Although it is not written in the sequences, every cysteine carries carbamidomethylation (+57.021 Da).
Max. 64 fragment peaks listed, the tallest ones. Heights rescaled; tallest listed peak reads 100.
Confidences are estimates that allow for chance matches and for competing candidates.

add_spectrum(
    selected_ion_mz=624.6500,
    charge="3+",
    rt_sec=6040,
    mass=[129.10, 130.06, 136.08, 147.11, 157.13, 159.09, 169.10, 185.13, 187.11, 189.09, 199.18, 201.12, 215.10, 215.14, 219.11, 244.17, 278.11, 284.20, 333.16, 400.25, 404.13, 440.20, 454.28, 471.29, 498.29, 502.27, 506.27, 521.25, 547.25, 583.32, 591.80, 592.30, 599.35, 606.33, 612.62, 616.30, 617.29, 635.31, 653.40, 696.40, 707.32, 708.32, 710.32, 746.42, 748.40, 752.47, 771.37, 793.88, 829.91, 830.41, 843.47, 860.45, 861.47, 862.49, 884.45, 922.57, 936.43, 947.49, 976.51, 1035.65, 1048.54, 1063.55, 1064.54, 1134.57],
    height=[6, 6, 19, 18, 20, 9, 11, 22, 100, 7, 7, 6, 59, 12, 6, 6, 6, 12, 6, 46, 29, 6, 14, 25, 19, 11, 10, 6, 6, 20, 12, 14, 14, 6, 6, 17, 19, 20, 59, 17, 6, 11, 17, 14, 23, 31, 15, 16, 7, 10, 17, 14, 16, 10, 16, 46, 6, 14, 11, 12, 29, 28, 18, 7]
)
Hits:
  DVFANYLTSNFQAPGVK isolated at M+1, probability 90%
Chemical formula: C86H127N21O26
Cleavages seen: 10 of 16
Taxon: Homo sapiens
Residues the ladder does not order: D1-V2, F3-N5, S9-N10, P14-V16
Assignments: y1 +K 147.11, y4 +PGV 400.25, y5 +A 471.29, y6 +Q 599.35, y7 +F 746.42, y9 +SN 947.49, y10 +T 1048.54, b2 +DV 215.10, b5 +FAN 547.25, b6 +Y 710.32, y1-H2O 129.10, a2 187.11, int FAN 333.16, imm(Y) 136.08

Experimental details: The sample material stems from Homo sapiens. Sample details: strain: U2OS; treatment: hydroxyurea; time: 2 h; extract: His10-SUMO-2 conjugate purification (denaturing). The peptides result from digestion with trypsin. Precursor fragmentation: HCD.